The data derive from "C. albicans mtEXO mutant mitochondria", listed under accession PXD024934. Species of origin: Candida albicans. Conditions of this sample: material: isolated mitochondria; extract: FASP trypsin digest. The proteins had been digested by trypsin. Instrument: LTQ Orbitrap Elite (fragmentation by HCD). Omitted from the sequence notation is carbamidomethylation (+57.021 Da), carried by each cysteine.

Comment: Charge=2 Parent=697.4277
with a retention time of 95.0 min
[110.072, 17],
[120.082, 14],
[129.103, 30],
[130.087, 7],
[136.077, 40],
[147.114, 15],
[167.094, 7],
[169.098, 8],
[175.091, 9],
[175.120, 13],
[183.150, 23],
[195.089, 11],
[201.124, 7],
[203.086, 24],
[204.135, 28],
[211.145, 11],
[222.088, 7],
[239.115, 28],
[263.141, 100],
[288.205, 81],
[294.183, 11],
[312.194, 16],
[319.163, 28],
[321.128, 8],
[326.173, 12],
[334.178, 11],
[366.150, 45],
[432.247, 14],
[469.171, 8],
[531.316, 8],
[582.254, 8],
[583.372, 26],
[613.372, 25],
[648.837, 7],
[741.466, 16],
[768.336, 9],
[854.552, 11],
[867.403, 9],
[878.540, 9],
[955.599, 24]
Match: LDPITIKPIDIR
Confidence: 99%
Runners-up: -
Molecular formula: C64H112N16O18
Mass error: +4.9 ppm
Matched intensity: 32%
Bond coverage: 9 of 11
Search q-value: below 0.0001
Organism: Candida albicans
Observed mass: 1392.841 Da
Fragment matches:
[110.072, 17] none,
[120.082, 14] none,
[129.103, 30] none,
[130.087, 7] none,
[136.077, 40] none,
[147.114, 15] none,
[167.094, 7] none,
[169.098, 8] none,
[175.091, 9] none,
[175.120, 13] y1,
[183.150, 23] none,
[195.089, 11] none,
[201.124, 7] a2,
[203.086, 24] none,
[204.135, 28] none,
[211.145, 11] none,
[222.088, 7] none,
[239.115, 28] none,
[263.141, 100] none,
[288.205, 81] y2,
[294.183, 11] internal PIT-H2O,
[312.194, 16] internal PIT,
[319.163, 28] none,
[321.128, 8] none,
[326.173, 12] b3,
[334.178, 11] none,
[366.150, 45] none,
[432.247, 14] none,
[469.171, 8] none,
[531.316, 8] none,
[582.254, 8] none,
[583.372, 26] y10++,
[613.372, 25] y5,
[648.837, 7] none,
[741.466, 16] y6,
[768.336, 9] none,
[854.552, 11] y7,
[867.403, 9] none,
[878.540, 9] b8,
[955.599, 24] y8